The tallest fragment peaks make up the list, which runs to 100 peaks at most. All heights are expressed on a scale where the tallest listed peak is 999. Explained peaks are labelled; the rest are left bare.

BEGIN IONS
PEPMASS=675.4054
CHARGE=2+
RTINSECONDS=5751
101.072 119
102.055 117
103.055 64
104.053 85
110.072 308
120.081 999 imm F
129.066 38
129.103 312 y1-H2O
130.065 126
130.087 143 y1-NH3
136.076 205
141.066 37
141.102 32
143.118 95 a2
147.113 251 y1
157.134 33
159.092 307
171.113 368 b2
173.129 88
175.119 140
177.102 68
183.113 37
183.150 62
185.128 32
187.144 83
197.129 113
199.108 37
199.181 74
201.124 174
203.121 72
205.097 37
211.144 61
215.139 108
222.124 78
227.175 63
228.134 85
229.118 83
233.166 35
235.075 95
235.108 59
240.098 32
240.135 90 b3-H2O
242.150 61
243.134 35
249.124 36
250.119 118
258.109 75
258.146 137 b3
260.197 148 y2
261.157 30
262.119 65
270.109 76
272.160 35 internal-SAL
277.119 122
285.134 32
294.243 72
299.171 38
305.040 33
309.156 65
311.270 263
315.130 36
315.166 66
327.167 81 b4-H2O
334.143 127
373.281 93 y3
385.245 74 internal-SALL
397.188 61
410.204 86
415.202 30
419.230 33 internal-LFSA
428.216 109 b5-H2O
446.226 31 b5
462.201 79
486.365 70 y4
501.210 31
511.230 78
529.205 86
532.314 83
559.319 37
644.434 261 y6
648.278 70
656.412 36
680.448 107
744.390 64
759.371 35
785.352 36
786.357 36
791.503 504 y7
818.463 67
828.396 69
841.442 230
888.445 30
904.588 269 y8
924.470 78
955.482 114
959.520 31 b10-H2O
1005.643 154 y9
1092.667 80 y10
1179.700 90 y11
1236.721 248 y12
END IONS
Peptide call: IGSSTLFSALLIK (99%)
Mods: none | Error: -0.3 ppm | Source protein: X-ray repair cross-complementing protein 6 (XRCC6, P12956) | Protein's organism: Homo sapiens

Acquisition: The sample under study is from Homo sapiens. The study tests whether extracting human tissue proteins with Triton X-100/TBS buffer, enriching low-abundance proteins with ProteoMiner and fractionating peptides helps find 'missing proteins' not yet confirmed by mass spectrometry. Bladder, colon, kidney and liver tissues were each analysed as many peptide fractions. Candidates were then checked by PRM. Recorded for this sample: material: kidney tissue; method: LC-MS/MS, Q Exactive HF. Spectra were acquired by HCD fragmentation.